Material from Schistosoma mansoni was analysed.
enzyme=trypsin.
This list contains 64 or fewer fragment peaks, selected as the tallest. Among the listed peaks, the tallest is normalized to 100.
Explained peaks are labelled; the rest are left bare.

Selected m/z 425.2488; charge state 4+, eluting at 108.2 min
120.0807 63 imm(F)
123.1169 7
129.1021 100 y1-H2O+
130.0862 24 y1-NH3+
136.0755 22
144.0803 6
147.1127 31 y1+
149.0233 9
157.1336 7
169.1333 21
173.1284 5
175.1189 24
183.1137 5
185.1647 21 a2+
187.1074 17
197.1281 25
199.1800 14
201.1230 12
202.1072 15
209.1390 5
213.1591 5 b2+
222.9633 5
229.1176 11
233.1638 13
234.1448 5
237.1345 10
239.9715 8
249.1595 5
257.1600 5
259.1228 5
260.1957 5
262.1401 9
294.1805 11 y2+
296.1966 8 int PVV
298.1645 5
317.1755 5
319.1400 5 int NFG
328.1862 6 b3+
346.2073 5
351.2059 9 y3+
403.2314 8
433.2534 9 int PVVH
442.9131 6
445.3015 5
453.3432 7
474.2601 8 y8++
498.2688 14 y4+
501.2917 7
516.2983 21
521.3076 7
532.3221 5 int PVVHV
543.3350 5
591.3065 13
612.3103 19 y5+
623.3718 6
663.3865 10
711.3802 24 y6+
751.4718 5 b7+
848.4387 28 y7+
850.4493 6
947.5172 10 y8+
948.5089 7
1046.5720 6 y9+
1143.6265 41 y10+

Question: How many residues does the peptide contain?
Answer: Number of residues: 15.

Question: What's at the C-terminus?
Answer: That is lysine (K).

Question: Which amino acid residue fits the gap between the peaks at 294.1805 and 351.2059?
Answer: It works out to 57.0254, which fits glycine (G) (residue mass 57.0215).

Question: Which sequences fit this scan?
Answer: VLDVKPVVHVNFGFK (firm)

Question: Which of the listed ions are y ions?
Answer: y1, y2, y3, y4, y5, y6, y7, y8, y9 and y10.

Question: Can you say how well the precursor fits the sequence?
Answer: Theory gives m/z 425.2489; the error is then -0.2 ppm.

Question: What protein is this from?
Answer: V-type proton ATPase subunit G (G4VCG8), residues 106 to 120.

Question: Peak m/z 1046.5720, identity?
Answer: mz=1046.5720; ion=y9+; description=the last 9 residues (VVHVNFGFK), charge 1+